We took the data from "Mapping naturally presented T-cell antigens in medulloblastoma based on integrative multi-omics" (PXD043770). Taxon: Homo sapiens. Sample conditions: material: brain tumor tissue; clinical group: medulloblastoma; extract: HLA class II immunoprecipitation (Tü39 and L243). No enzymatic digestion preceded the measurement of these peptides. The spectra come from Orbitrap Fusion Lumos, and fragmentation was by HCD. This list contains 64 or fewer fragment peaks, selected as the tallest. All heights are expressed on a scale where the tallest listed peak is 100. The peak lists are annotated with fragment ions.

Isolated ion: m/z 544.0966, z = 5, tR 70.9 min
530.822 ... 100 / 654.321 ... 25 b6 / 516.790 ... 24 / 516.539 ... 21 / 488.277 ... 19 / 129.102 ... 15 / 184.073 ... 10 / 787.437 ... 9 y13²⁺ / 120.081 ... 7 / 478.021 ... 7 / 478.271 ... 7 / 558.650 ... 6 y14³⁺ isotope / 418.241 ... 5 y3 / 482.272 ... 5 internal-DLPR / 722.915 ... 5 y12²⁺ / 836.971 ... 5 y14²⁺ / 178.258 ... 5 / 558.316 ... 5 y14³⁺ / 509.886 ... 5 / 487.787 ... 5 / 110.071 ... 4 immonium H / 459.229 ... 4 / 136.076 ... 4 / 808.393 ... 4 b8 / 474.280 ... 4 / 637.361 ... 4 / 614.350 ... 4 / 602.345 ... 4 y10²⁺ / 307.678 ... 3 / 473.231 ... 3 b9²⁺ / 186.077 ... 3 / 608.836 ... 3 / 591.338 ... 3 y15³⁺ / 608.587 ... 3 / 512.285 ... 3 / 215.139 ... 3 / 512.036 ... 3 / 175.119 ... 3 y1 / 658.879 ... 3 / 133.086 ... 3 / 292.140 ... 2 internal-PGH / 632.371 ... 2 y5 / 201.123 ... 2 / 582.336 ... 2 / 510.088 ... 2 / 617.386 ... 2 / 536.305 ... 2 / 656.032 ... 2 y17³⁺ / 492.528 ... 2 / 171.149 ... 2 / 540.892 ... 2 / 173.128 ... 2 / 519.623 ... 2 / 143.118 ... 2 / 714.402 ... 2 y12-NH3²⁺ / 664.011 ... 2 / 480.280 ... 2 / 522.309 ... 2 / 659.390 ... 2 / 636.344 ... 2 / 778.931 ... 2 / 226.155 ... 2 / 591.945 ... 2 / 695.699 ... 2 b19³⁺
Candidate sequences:
  GDLPRDPGHVVEQLSRSLQTLKDR: 99%
Mods: none | Formula: C115H194N38O38 | Precursor mass error: +1.8 ppm | Explained intensity: 24% | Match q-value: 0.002 | Source protein: Neuronal pentraxin-2 (NPTX2, P47972) | Position in protein: 114-137 | Species: Homo sapiens | Order taken from the database: G1-D6, Q13-L14, S15-Q19, T20-L21, K22-D23